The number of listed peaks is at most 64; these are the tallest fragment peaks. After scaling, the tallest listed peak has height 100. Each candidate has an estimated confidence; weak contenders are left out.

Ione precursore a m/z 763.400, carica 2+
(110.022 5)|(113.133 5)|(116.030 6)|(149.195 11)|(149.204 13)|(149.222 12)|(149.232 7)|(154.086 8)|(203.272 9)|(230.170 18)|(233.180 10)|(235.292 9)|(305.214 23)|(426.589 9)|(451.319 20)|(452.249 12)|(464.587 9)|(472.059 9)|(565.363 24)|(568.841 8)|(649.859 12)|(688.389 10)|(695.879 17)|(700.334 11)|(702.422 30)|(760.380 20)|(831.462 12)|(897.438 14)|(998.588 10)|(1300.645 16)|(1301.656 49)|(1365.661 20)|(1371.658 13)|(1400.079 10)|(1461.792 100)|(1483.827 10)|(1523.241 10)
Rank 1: (+304.21)-M(+15.99)NEEHNK(+304.21) (confident, 99%)
Formula: C51[13C]14H106N14[15N]4O21S
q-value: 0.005
Neutral mass: 1524.785 Da
Fragment assignments: y3 at 702.422; y2 at 565.363; cleaved tag at 305.214; y1 at 451.319; b4-CH4SO at 760.380; b5-CH4SO at 897.438; b1 at 452.249; y4 at 831.462

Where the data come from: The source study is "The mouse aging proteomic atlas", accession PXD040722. The sample comes from Mus musculus. Sample details: strain: C57BL/6J; genotype: wild type; mixed in run: ages 6, 15, 24 and 30 months. Proteins were cut into peptides with trypsin. MS used: Orbitrap Fusion Lumos.